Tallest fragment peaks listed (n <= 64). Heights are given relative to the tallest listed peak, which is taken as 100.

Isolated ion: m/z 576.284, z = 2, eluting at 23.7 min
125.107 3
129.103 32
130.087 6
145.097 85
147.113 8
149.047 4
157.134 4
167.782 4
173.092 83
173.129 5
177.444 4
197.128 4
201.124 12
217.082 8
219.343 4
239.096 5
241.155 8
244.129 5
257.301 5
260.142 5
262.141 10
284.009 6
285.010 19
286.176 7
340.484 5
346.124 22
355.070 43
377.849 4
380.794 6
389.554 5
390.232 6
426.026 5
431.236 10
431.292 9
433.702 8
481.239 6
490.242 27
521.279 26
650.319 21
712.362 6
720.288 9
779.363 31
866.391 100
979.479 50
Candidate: TALSEEMKDK
Certainty: 0.99
Modified residues: none; Chemical formula: C47H82N12O19S; Explained intensity: 77%; Cleavages seen: 8 of 9; Protein's organism: Homo sapiens; Stretches of unproven order: T1-A2
Fragment annotation: 147.113 (y1) | 262.141 (y2) | 390.232 (y3) | 521.279 (y4) | 650.319 (y5) | 779.363 (y6) | 866.391 (y7) | 433.702 (y7^2) | 979.479 (y8) | 490.242 (y8^2) | 173.092 (b2) | 286.176 (b3) | 129.103 (y1-H2O) | 130.087 (y1-NH3) | 244.129 (y2-H2O) | 481.239 (y8-H2O^2) | 145.097 (a2) | 173.129 (int(LS-CO)) | 201.124 (int(LS)) | 217.082 (int(SE)) | 260.142 (int(MK)) | 346.124 (int(SEE))

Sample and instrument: The analysed material came from Homo sapiens. The peptide ions were fragmented by HCD.